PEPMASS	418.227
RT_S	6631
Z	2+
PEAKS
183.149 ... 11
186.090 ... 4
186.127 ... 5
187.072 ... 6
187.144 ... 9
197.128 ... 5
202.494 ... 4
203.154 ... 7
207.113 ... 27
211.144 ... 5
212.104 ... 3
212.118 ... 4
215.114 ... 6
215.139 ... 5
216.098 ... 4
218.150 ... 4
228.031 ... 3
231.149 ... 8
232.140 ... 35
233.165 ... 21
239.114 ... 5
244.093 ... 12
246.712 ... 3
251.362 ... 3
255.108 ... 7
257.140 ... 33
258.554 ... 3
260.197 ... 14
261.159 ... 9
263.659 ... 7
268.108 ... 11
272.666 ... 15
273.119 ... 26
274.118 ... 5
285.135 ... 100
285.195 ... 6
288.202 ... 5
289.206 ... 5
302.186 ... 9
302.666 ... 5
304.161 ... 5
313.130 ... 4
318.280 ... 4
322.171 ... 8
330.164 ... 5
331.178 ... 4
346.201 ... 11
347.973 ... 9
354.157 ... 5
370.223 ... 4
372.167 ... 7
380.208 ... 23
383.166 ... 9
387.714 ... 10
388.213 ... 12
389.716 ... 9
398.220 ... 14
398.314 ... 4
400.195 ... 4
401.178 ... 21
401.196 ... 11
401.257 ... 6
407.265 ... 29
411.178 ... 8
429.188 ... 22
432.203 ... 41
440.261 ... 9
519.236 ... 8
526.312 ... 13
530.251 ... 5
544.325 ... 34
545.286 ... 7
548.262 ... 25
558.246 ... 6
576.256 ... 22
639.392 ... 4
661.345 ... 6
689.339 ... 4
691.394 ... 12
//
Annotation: 260.197 y2 | 272.666 y4^2 | 274.118 b3-H2O | 346.201 y5^2 | 354.157 int. SFH-H2O | 372.167 int. SFH | 389.716 y6^2 | 398.220 int. HFI | 401.196 a4 | 407.265 y3 | 411.178 b4-H2O | 429.188 b4 | 432.203 int. FHF | 519.236 int. SFHF | 526.312 y4-H2O | 544.325 y4 | 545.286 int. FHFI | 548.262 a5 | 558.246 b5-H2O | 576.256 b5 | 661.345 a6 | 689.339 b6 | 691.394 y5
Call: GSFHFIK
Confidence: 99%
Lower-ranked matches: -
PTMs: none
Intensity explained: 36%
Cleavages seen: 6 of 6
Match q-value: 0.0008
Species: Chlorobaculum tepidum
Measured neutral mass: 834.439 Da
Termini: one end was not made by the enzyme

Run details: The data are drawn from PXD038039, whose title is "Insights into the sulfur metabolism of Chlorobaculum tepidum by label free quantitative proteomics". Organism of origin: Chlorobaculum tepidum TLS. Protease used: trypsin. Fragmentation type: HCD.